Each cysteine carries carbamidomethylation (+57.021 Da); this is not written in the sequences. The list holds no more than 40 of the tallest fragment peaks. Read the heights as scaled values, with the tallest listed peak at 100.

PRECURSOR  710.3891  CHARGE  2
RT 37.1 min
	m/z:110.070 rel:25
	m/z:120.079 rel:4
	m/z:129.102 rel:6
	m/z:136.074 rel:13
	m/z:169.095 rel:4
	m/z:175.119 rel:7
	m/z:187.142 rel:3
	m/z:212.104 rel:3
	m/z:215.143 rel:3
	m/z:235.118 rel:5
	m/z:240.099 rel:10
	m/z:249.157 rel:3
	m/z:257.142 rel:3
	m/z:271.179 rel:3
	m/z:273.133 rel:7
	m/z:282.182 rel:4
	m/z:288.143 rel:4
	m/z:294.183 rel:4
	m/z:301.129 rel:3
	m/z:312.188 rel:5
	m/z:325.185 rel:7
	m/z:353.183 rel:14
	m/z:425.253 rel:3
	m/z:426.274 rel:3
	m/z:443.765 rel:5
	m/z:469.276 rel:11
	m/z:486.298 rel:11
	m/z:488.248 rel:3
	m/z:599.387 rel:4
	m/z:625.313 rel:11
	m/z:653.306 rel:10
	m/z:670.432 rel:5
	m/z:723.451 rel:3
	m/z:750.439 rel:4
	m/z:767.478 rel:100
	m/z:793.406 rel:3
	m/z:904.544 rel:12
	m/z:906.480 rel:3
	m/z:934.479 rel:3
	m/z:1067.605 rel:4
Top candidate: [Gln->pyro-Glu]-QQLYHPALPTLR
Estimated confidence: 99%
Runners-up: none in contention
Calculated mass: 1418.7670 Da
Mass error: -2.4 ppm
Bonds covered: 8 of 11
Protein match: Sperm microtubule inner protein 8 (SPMIP8, G1T0I4)
Position in protein: 39-50
Organism: Oryctolagus cuniculus
Residues the ladder does not order: Q1-Q2, P9-L11
Identified fragments: 175.12 [y1 +R] | 486.30 [y4 +PTL] | 599.39 [y5 +L] | 670.43 [y6 +A] | 767.48 [y7 +P] | 904.54 [y8 +H] | 1067.61 [y9 +Y] | 240.10 [b2 +[Gln->pyro-Glu]-QQ] | 353.18 [b3 +L] | 653.31 [b5 +YH] | 934.48 [b8 +PAL] | 271.18 [y2-17] | 469.28 [y4-17] | 750.44 [y7-17] | 443.77 [y8-18^2+] | 212.10 [a2] | 325.19 [a3] | 625.31 [a5] | 906.48 [a8] | 235.12 [int. HP] | 273.13 [int. YH-28] | 282.18 [int. PAL] | 301.13 [int. YH] | 110.07 [immonium H] | 136.07 [immonium Y]

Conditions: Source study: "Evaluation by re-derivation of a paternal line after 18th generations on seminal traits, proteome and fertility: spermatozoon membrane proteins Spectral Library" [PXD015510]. Organism of origin: Oryctolagus cuniculus cuniculus. Recorded for this sample: strain: paternal line R; material: spermatozoa. The protein sample was treated with trypsin for digestion. The instrument used was TripleTOF 5600.